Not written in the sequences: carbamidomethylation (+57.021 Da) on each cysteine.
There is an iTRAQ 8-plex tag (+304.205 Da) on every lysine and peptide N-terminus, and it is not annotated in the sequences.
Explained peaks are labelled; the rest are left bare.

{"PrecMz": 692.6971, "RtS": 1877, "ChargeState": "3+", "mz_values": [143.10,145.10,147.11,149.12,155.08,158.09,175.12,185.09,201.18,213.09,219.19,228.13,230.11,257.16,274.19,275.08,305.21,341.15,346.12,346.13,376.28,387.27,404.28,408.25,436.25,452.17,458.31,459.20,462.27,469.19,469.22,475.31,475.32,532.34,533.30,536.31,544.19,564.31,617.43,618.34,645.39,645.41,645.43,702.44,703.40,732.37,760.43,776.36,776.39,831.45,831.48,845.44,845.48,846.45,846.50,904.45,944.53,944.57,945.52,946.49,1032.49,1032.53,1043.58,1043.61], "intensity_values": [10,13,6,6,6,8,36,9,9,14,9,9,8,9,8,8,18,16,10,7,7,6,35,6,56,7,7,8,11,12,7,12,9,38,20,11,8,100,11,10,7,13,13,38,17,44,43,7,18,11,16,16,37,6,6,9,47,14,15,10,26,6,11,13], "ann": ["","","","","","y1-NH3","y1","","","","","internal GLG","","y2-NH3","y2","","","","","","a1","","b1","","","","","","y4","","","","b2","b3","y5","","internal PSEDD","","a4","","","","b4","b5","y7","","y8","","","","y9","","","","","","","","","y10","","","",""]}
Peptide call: VAGLGPSEDDAGGLASTVR
ID confidence: 99%
Monoisotopic mass: 2075.0802 Da | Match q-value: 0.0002 | Protein match: Cytoskeleton associated protein 4 (CKAP4, A0ABI7ZVG0) | Position in protein: 439-457 | Species: Felis catus | Order taken from the database: P6-D9, G13-L14, S16-T17

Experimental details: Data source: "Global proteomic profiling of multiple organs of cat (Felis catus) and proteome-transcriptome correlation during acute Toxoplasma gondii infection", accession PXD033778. The sample was obtained from Felis catus. Sample details: time: 7 days post-infection. The protein sample was treated with trypsin for digestion. Instrument = TripleTOF 5600.